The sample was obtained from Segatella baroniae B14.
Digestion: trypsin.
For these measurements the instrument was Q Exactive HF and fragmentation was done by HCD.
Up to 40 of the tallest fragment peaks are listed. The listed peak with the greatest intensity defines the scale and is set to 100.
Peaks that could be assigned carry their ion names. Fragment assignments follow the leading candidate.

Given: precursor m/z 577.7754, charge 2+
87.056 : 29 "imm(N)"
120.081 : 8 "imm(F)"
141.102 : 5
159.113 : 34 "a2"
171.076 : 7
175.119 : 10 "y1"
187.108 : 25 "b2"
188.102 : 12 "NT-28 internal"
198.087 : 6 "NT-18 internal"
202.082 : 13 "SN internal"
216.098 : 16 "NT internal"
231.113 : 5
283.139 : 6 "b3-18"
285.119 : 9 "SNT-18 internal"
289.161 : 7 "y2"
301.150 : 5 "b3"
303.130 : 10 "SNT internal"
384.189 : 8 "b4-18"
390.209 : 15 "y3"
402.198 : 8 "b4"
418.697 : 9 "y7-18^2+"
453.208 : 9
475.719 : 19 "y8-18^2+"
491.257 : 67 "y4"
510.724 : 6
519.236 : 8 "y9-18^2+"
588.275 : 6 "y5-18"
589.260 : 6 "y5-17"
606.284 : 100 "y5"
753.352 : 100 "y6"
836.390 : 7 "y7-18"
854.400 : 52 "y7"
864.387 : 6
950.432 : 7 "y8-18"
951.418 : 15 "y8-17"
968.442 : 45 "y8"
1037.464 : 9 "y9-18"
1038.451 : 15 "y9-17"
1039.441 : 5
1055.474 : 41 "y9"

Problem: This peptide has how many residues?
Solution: The peptide has 10 residues.

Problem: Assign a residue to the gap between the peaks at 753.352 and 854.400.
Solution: The spacing of 101.048 matches threonine (T), whose residue mass is 101.048.

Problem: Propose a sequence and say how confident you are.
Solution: VSNTFDTTNR
Certainty: confident, 99%

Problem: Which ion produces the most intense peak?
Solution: The ion at m/z 606.284 is y5, corresponding to the last 5 residues (DTTNR), charge 1+.

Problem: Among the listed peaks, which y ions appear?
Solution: y1, y2, y3, y4, y5, y6, y7, y8 and y9.

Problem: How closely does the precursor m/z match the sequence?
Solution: Calculated m/z 577.7755 implies an error of -0.1 ppm.